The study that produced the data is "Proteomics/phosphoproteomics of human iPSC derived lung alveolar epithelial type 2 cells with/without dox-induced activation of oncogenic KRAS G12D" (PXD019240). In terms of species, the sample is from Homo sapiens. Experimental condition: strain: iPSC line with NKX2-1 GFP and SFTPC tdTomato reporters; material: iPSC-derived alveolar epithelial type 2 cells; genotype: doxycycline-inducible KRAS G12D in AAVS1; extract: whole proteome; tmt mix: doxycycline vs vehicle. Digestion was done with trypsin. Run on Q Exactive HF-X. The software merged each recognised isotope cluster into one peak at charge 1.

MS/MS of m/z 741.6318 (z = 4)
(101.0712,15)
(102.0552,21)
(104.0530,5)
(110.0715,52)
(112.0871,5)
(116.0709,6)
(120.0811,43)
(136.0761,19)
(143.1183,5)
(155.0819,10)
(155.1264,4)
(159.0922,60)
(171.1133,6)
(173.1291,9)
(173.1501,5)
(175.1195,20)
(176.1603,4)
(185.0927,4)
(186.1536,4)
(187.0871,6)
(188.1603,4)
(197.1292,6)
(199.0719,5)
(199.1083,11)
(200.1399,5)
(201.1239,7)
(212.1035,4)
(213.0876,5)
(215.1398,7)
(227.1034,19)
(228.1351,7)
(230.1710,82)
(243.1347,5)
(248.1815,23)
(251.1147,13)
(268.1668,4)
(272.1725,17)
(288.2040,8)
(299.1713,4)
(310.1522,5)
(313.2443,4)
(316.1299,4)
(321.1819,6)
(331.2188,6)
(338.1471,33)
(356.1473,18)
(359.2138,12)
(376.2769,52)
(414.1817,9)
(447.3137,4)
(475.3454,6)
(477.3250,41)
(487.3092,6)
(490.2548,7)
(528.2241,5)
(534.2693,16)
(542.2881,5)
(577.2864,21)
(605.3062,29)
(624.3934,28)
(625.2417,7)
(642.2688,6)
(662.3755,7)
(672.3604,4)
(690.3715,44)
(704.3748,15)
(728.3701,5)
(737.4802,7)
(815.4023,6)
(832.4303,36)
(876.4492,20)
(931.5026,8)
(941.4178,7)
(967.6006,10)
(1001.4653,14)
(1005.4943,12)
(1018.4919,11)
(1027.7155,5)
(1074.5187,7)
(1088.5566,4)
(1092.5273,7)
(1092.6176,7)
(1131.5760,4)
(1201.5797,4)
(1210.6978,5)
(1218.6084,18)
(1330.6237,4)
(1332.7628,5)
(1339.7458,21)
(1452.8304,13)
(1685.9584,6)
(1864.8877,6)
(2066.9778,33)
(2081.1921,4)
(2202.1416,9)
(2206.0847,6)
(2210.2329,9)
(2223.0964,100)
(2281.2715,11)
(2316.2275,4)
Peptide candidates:
1) [Acetyl]-AHSPVAVQVPGMQNNIADPEELFTK[TMT6plex] [99%]
Formula: C128[13C]4H208N33[15N]O41S
Calculated monoisotopic mass: 2962.5061 Da
Explained intensity: 41%
Backbone bonds with an ion: 12 of 24
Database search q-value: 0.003
Protein match: Serine/threonine-protein kinase 26 (STK26, Q9P289)
Precursor neutral mass: 2962.498 Da
Residues whose order the peaks leave open: A1-H2, P4-V5, P10-D18, P19-E21
Peaks accounted for:
Imm-Q	101.07
Imm-E	102.06
Imm-M	104.05
Imm-H	110.07
Imm-F	120.08
cleaved tag	230.17
b2	251.11
PVA internal	268.17
AVQ internal	299.17
a3	310.15
b3	338.15
PEE internal	356.15
y1	376.28
PGMQ internal	414.18
y2	477.33
PGMQN internal	528.22
b5	534.27
b6	605.31
y3	624.39
PGMQNN internal	642.27
b7	704.37
y4	737.48
b8-NH3	815.40
b8	832.43
b9	931.50
y7	1092.62